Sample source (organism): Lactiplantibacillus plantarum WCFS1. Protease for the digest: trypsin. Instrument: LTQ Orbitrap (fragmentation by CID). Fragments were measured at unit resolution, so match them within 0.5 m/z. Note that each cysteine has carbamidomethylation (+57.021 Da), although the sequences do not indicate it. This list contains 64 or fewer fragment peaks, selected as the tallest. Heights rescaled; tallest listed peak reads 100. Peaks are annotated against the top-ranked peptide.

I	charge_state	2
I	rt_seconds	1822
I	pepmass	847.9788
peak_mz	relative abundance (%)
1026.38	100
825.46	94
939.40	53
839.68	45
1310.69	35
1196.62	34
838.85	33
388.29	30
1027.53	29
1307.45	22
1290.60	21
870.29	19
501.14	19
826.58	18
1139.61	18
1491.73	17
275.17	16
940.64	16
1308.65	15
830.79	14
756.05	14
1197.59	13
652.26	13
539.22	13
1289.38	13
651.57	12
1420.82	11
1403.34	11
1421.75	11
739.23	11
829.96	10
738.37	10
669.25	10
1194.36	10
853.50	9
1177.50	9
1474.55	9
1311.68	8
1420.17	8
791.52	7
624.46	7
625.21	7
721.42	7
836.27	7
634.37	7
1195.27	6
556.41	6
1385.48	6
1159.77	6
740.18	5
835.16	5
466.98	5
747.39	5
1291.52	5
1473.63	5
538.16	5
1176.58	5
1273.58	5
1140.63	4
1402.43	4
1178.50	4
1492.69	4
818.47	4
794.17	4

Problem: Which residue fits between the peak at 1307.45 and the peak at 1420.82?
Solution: The spacing of 113.37 matches leucine or isoleucine (L/I), whose residue mass is 113.08.

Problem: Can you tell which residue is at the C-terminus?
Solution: Lysine, written K.

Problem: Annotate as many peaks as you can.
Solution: y3 at 275.17 | y4 at 388.29 | y5 at 501.14 | b6-18 at 538.16 | b6-17 at 539.22 | b6 at 556.41 | b7-17 at 652.26 | b7 at 669.25 | b8-18 at 738.37 | b8-17 at 739.23 | b8-17 M+1 at 740.18 | y15^2 at 756.05 | y16^2 at 791.52 | y8 at 825.46 | y8 M+1 at 826.58 | precursor-18^2 at 838.85 | b9 at 870.29 | y9 at 939.40 | y10 at 1026.38 | y10 M+1 at 1027.53 | y11 at 1139.61 | y11 M+1 at 1140.63 | b12-18 at 1176.58 | b12-17 at 1177.50 | b12 at 1194.36 | b12 M+1 at 1195.27 | y12 at 1196.62 | y12 M+1 at 1197.59 | b13-17 at 1290.60 | b13-17 M+1 at 1291.52 | b13 at 1307.45 | b13 M+1 at 1308.65 | y13 at 1310.69 | y13 M+1 at 1311.68 | b14 at 1420.82 | b14 M+1 at 1421.75 | b15-18 at 1473.63 | b15 at 1491.73

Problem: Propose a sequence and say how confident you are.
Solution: IAEANGLSNPNLIIAGK - firm